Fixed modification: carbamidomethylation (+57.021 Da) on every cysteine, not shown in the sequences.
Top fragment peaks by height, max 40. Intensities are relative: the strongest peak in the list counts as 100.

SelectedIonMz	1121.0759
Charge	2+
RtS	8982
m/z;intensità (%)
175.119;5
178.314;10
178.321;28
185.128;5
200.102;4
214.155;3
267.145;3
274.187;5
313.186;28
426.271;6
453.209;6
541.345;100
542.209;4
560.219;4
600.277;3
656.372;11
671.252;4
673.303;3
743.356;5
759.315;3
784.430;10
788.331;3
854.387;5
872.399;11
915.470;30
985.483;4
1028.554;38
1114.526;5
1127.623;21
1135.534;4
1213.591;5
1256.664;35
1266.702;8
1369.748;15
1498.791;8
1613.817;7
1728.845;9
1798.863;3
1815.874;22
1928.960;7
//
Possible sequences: {"LAQLSDDEIEVLMQDPGIVR": "99%"}
Formula: C96H161N25O34S | Calculated mass: 2240.1358 Da | Explained intensity: 82% | Bond coverage: 16 of 19 | Precursor neutral mass: 2240.137 Da
Peak labels: 541.35 y5 | 1028.55 y9 | 1256.66 y11 | 915.47 y8 | 313.19 b3 | 1815.87 y16 | 1127.62 y10 | 1369.75 y12 | 656.37 y6 | 872.40 b8 | 784.43 y7 | 1728.85 y15 | 1498.79 y13 | 1613.82 y14 | 1928.96 y17 | 426.27 b4 | 274.19 y2 | 1114.53 b10 | 185.13 b2 | 1213.59 b11 | 743.36 b7 | 175.12 y1 | 854.39 b8-H2O | 985.48 b9 | 200.10 int(AQ) | 1798.86 y16-NH3

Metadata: Protease used: trypsin. Fragmentation type: HCD.